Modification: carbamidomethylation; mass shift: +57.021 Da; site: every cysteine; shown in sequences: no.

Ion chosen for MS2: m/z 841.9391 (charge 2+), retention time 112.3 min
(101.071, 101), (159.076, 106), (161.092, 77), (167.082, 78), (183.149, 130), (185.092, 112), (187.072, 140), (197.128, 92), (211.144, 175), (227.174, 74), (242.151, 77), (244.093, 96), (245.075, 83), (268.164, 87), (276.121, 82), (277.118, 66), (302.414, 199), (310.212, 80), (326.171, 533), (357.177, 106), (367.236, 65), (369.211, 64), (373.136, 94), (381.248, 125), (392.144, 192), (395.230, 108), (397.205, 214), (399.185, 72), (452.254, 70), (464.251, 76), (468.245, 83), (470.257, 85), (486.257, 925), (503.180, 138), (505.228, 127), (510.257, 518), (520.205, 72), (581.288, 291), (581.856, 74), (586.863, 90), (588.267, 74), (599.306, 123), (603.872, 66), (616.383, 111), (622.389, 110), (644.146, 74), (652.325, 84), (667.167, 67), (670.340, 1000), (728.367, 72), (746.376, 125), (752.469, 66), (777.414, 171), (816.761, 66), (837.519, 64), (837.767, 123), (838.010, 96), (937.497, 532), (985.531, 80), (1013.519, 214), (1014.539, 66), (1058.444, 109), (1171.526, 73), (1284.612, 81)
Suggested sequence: LLQDEFPGIPSPLDAA (very strong)
Mods: none | Theoretical neutral mass: 1681.8563 Da | Matched intensity: 62% | From protein: Hemopexin (HPX, P02790) | Measured neutral mass: 1681.864 Da
Identified fragments:
(101.071, 101) "immonium Q", (159.076, 106) "n/a", (161.092, 77) "y2", (167.082, 78) "n/a", (183.149, 130) "n/a", (185.092, 112) "n/a", (187.072, 140) "n/a", (197.128, 92) "n/a", (211.144, 175) "n/a", (227.174, 74) "b2", (242.151, 77) "n/a", (244.093, 96) "n/a", (245.075, 83) "n/a", (268.164, 87) "internal-PGI", (276.121, 82) "y3", (277.118, 66) "n/a", (302.414, 199) "n/a", (310.212, 80) "n/a", (326.171, 533) "internal-PLD", (357.177, 106) "internal-LQD", (367.236, 65) "n/a", (369.211, 64) "n/a", (373.136, 94) "internal-QDE", (381.248, 125) "n/a", (392.144, 192) "internal-DEF", (395.230, 108) "internal-IPSP", (397.205, 214) "internal-PLDA", (399.185, 72) "n/a", (452.254, 70) "b4-H2O", (464.251, 76) "n/a", (468.245, 83) "y5-H2O", (470.257, 85) "b4", (486.257, 925) "y5", (503.180, 138) "n/a", (505.228, 127) "n/a", (510.257, 518) "internal-PSPLD", (520.205, 72) "internal-QDEF", (581.288, 291) "b5-H2O", (581.856, 74) "n/a", (586.863, 90) "n/a", (588.267, 74) "n/a", (599.306, 123) "b5", (603.872, 66) "n/a", (616.383, 111) "n/a", (622.389, 110) "n/a", (644.146, 74) "n/a", (652.325, 84) "y7-H2O", (667.167, 67) "n/a", (670.340, 1000) "y7", (728.367, 72) "b6-H2O", (746.376, 125) "b6", (752.469, 66) "n/a", (777.414, 171) "n/a", (816.761, 66) "n/a", (837.519, 64) "n/a", (837.767, 123) "n/a", (838.010, 96) "n/a", (937.497, 532) "y10", (985.531, 80) "a9", (1013.519, 214) "b9", (1014.539, 66) "n/a", (1058.444, 109) "n/a", (1171.526, 73) "n/a", (1284.612, 81) "n/a"

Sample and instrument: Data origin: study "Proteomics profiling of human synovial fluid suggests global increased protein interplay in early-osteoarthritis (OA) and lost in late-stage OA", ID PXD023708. The sample comes from Homo sapiens. Digested with trypsin. Setup: Q Exactive HF-X, HCD.